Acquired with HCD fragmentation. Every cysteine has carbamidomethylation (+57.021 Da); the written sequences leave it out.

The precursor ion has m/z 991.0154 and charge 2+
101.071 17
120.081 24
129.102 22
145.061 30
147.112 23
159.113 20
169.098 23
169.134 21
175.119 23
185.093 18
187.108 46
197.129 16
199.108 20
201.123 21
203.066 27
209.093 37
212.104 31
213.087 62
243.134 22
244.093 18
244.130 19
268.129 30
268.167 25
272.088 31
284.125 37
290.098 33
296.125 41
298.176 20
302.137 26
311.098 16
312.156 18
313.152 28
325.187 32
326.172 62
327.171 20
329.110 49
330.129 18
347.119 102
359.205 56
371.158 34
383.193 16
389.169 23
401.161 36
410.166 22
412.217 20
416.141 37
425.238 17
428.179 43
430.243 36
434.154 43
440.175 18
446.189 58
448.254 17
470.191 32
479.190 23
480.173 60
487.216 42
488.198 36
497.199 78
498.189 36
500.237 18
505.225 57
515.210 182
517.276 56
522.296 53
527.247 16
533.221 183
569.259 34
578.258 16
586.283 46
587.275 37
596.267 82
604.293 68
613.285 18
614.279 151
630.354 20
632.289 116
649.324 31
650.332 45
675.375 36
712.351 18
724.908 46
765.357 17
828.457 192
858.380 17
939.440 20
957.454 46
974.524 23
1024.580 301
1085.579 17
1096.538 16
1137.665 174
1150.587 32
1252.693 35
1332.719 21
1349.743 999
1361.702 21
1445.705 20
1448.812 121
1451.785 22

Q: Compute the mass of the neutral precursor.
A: First m/z − 1.00728, then × 2: 1980.016 Da.

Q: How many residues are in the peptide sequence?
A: The peptide is 20 residues long.

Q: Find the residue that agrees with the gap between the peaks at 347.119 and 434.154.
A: Delta = 87.035; match: serine (S) (residue mass 87.032).

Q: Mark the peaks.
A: {"175.12": "y1", "359.21": "y3", "430.24": "y4", "517.28": "y5", "630.35": "y6", "828.46": "y8", "1024.58": "y10", "1137.67": "y11", "1252.69": "y12", "1349.74": "y13", "675.38": "y13^2", "1448.81": "y14", "724.91": "y14^2", "145.06": "b2", "347.12": "b4", "434.15": "b5", "533.22": "b6", "632.29": "b7", "957.45": "b10", "1332.72": "y13-NH3", "329.11": "b4-H2O", "416.14": "b5-H2O", "515.21": "b6-H2O", "614.28": "b7-H2O", "939.44": "b10-H2O", "505.23": "a6", "604.29": "a7", "159.11": "int(SV-CO)", "169.10": "int(AP)", "169.13": "int(VP-CO)", "185.09": "int(PS)", "187.11": "int(SV)", "197.13": "int(VP)", "199.11": "int(PT)", "201.12": "int(IS)", "203.07": "int(SD)", "213.09": "int(PD)", "272.09": "int(SSD-H2O)", "284.13": "int(DSV-H2O)", "290.10": "int(SSD)", "298.18": "int(VPT)", "302.14": "int(DSV)", "312.16": "int(VPD)", "326.17": "int(PDL)", "389.17": "int(SDSV)", "425.24": "int(VPDL)", "522.30": "int(PDLPV)"}

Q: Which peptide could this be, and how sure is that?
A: GSSDSVVPDLPVPTISAPSR (0.99)